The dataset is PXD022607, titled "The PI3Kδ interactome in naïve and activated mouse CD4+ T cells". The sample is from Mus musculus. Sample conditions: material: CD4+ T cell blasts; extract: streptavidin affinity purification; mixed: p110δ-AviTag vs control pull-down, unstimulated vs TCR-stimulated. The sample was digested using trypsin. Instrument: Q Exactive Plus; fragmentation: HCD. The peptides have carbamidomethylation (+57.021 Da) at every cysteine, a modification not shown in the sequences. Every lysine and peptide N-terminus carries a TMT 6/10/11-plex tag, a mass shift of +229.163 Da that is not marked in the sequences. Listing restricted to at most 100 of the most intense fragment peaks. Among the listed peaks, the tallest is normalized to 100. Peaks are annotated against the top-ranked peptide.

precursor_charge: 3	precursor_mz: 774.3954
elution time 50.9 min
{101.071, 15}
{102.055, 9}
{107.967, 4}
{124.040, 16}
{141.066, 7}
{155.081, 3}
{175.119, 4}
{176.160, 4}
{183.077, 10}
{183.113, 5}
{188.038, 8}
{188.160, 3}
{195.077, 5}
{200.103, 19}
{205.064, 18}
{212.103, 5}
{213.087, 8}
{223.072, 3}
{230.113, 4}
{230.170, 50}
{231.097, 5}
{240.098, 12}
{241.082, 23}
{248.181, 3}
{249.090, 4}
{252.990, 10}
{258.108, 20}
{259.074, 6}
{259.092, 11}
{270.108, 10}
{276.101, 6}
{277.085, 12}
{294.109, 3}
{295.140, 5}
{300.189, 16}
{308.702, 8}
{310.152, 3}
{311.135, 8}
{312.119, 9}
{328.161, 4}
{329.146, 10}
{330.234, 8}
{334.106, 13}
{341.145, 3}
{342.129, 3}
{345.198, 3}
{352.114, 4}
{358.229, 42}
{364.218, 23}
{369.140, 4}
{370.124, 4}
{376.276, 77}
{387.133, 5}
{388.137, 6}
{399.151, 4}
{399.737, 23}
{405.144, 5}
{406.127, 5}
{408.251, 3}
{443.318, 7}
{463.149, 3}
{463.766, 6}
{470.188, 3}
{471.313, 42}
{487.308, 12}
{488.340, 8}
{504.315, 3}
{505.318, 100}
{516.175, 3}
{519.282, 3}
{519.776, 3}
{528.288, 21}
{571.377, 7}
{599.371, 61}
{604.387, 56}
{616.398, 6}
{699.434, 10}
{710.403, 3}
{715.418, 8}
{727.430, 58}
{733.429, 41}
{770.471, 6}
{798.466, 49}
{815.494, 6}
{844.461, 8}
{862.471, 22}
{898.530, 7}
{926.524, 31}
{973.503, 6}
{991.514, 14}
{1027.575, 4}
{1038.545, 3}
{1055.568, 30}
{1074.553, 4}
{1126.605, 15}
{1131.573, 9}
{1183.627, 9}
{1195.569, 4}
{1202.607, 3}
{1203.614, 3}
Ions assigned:
  101.071 imm Q
  102.055 imm E
  200.103 int(QA)
  205.064 int(GM[Oxidation])
  230.113 int(QE-CO)
  230.170 whole tag
  231.097 int(EE-CO)
  240.098 int(QE-H2O)
  241.082 int(EE-H2O)
  249.090 int(M[Oxidation]E-CO)
  258.108 int(QE)
  259.074 int(M[Oxidation]E-H2O)
  259.092 int(EE)
  276.101 int(AGM[Oxidation])
  277.085 int(M[Oxidation]E)
  311.135 int(AQE-H2O)
  328.161 int(QQA)
  329.146 int(AQE)
  330.234 a1
  334.106 int(GM[Oxidation]E)
  358.229 b1
  370.124 int(EEE-H2O)
  376.276 y1
  388.137 int(EEE)
  405.144 int(EAGM[Oxidation])
  406.127 int(M[Oxidation]EE)
  443.318 a2
  463.149 int(GM[Oxidation]EE)
  471.313 b2
  487.308 y2-H2O
  505.318 y2
  571.377 a3
  599.371 b3
  604.387 y3
  699.434 a4
  710.403 b4-NH3
  715.418 y4-H2O
  727.430 b4
  733.429 y4
  770.471 a5
  798.466 b5
  844.461 y5-H2O
  862.471 y5
  898.530 a6
  926.524 b6
  973.503 y6-H2O
  991.514 y6
  1027.575 a7
  1038.545 b7-NH3
  1055.568 b7
  1074.553 y7-CH4SO
  1126.605 b8
  1131.573 y8-CH4SO
  1183.627 b9
  1195.569 y8
  1202.607 y9-CH4SO
  1203.614 y9-CH4SO isotope
Peptide call: QLQQAQEAGM[Oxidation]EEEVEK (99%)
Molecular formula: C91[13C]8H163N23[15N]2O36S | Error: +0.9 ppm | Intensity explained: 78% | Protein: Flap endonuclease 1 (Fen1, P39749) | Organism: Mus musculus | Observed mass: 2320.164 Da